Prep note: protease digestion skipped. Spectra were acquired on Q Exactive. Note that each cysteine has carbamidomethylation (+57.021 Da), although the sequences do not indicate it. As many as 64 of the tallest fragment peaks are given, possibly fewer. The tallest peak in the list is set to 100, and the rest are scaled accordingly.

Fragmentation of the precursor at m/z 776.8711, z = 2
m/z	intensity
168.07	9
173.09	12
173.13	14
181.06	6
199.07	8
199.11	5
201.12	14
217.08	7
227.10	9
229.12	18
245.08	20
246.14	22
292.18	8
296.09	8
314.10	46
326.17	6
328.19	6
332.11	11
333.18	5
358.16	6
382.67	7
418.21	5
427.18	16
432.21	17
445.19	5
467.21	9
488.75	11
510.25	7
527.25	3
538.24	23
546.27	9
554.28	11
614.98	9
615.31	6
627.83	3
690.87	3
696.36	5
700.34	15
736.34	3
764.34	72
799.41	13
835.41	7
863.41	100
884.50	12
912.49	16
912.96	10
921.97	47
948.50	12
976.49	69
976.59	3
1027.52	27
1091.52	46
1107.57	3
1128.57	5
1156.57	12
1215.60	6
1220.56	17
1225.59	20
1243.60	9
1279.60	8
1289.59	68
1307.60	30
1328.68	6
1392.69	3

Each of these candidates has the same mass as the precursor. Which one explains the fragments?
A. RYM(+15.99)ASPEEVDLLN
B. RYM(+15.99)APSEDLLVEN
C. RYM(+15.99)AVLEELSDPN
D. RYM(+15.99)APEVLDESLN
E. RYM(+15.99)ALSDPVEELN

Answer: D
b and y ions matched: 4 for A, 2 for B, 2 for C, 14 for D and 5 for E.

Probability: 0.99
Peak identities:
- 863.41: b7
- 764.34: b6
- 976.49: b8
- 1289.59: b11-18
- 1091.52: b9
- 314.10: int(DES-18)
- 1307.60: b11
- 1027.52: b9-64
- 538.24: b4
- 246.14: y2
- 245.08: int(DE)
- 229.12: y2-17
- 432.21: b7^2+
- 1220.56: b10
- 912.49: b8-64
- 700.34: b6-64
- 173.13: int(SL-28)
- 201.12: int(SL)
- 799.41: b7-64
- 948.50: a8
- 1156.57: b10-64
- 332.11: int(DES)
- 488.75: b8^2+
- 554.28: int(PEVLD)
- 1243.60: b11-64
- 227.10: int(PE)
- 546.27: b9^2+
- 467.21: b3
- 1279.60: a11
- 199.07: int(ES-18)
- 292.18: a2
- 510.25: a4
- 382.67: b6^2+
- 835.41: a7
- 217.08: int(ES)
- 328.19: int(VLD)
- 326.17: int(PEV)
- 358.16: int(LDE)
- 333.18: y3
- 445.19: y4-17
- 199.11: int(PE-28)
- 736.34: a6